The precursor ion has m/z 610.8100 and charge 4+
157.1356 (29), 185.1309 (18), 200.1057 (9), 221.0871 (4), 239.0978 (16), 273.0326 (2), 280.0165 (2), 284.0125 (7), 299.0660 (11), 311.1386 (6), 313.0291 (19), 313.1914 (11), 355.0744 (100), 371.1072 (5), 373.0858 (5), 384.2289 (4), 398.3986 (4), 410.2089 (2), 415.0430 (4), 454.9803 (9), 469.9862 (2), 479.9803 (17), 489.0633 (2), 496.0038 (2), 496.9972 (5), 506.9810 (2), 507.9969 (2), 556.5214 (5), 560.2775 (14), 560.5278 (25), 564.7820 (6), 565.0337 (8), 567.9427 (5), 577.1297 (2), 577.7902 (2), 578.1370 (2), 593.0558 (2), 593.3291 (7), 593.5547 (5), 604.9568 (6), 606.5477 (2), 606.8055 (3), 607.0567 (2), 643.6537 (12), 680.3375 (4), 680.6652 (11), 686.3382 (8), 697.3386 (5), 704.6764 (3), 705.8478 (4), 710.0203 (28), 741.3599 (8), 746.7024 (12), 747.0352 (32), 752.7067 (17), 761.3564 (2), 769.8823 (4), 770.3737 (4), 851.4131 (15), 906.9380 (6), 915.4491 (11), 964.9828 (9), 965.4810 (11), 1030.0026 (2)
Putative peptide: ALQAQVQYQQQHEQQKKDLE, probability 0.90
PTMs: none
Chemical formula: C104H166N32O36
Protein match: Spindle assembly abnormal protein 6 homolog (SASS6, Q6UVJ0)
Location: 221-240
Order taken from the database: H12-E20
Ions assigned:
- y9++, 577.7902
- y11++ +QQ, 705.8478
- y12++ +Q, 769.8823
- y13++ +Y, 851.4131
- y13+++, 567.9427
- y14++ +Q, 915.4491
- y15++ +V, 964.9828
- y15+++, 643.6537
- y16+++ +Q, 686.3382
- y17+++ +A, 710.0203
- y18+++ +Q, 752.7067
- y18++++, 564.7820
- y19++++ +L, 593.0558
- b2 +AL, 185.1309
- b3 +Q, 313.1914
- b4 +A, 384.2289
- y11-NH3++, 697.3386
- y12-NH3++, 761.3564
- y14-NH3++, 906.9380
- b6-H2O, 593.3291
- a2, 157.1356
- prec-NH3++++, 606.5477
- y18++++ 13C, 565.0337
- y15++ 13C, 965.4810

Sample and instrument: The sample material stems from Homo sapiens. Note that fragmentation was by HCD.